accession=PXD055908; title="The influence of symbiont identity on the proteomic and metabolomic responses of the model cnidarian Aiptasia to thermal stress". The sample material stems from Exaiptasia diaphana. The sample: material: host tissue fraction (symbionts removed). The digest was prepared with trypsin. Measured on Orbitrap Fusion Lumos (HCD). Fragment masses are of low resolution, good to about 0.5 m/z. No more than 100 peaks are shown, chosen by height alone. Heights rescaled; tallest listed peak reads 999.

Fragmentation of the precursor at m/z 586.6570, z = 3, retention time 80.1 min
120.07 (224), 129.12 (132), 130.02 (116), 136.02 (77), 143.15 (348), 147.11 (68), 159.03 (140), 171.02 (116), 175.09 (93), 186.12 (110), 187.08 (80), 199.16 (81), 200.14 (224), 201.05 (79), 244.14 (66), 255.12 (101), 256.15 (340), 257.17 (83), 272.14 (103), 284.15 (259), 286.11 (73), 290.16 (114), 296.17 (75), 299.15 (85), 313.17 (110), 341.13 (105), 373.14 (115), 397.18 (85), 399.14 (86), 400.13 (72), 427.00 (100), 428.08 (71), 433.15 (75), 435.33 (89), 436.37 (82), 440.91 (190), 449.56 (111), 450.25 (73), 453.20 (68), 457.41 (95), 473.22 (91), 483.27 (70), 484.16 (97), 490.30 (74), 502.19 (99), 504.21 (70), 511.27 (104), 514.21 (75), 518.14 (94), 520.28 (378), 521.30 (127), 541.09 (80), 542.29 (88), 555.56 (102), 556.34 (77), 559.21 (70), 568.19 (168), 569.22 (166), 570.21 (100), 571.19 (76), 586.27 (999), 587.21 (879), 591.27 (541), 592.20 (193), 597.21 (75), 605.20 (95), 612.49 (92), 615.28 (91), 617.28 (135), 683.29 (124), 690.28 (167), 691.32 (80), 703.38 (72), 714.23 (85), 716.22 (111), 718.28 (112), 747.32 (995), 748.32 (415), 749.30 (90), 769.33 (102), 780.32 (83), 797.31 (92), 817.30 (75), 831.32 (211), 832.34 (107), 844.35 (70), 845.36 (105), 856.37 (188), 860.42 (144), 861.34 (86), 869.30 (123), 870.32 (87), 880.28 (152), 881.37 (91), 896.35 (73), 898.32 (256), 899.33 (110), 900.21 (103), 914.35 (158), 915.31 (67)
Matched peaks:
120.07,imm(F)
143.15,a1
171.02,b1
175.09,y1
256.15,a2
272.14,y2
284.15,b2
296.17,y5²⁺
373.14,y3
397.18,b3
483.27,a4
502.19,y4-H2O
511.27,b4
520.28,y4
521.30,y4+i
568.19,b5
591.27,y5
592.20,y5+i
683.29,b6
690.28,y6
691.32,y6+i
747.32,y7
748.32,y7+i
780.32,b7-NH3
797.31,b7
860.42,y8
861.34,y8+i
898.32,b8
899.33,b8+i
Rank 1: (cam)-LLLNGDNTLGVAFTPR
Probability: 0.85
Also possible: n/a
PTMs: carbamidomethylation on the N-terminus; Molecular formula: C78H128N22O24; Theoretical neutral mass: 1756.9472 Da; Mass error: +1.1 ppm; Backbone bonds with an ion: 15 of 15; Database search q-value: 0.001; Species: Exaiptasia diaphana; Residues whose order the peaks leave open: none